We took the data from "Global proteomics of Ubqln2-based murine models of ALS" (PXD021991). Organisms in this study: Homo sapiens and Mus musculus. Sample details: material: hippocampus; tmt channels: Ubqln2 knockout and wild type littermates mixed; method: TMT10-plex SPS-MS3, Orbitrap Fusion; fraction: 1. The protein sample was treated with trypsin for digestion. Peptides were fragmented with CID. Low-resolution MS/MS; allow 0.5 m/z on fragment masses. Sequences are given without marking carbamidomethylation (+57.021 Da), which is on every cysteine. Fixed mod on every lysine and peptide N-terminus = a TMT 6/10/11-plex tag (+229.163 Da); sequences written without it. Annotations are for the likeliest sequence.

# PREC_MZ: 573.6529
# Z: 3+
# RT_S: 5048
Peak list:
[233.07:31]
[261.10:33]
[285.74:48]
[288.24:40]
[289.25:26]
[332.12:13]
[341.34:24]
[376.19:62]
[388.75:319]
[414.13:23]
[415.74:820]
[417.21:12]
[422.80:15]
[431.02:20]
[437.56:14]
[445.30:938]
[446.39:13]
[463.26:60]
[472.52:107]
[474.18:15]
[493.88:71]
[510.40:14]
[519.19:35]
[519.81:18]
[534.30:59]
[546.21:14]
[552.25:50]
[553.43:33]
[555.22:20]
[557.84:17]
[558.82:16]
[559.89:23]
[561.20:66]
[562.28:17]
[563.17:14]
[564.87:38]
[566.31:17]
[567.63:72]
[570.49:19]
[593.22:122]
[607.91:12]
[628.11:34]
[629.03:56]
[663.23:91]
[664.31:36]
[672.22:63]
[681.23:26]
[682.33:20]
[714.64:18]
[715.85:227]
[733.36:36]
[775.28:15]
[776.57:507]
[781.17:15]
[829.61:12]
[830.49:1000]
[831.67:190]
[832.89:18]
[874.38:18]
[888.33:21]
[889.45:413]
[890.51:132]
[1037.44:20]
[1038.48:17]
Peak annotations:
* 376.19 = y3 +SNR
* 285.74 = y5(2+) +PP
* 733.36 = y6 +Y
* 830.49 = y7 +P
* 415.74 = y7(2+)
* 472.52 = y8(2+) +I
* 663.23 = b4
* 776.57 = b5 +I
* 388.75 = b5(2+)
* 889.45 = b6 +I
* 445.30 = b6(2+)
* 493.88 = b7(2+) +P
* 715.85 = b11(2+)
* 552.25 = y5-H2O
* 463.26 = y8-H2O(2+)
* 664.31 = b4 M+1
* 831.67 = y7 M+1
* 890.51 = b6 M+1
Proposed sequence: NYGVIIPYPPSNR
Confidence: 99%
Other contenders: none
Chemical formula: C77[13C]4H124N19[15N]O21
Theoretical neutral mass: 1717.9354 Da
Measured neutral mass: 1717.937 Da
Order not fixed by the main ion series: N1-V4, N12-R13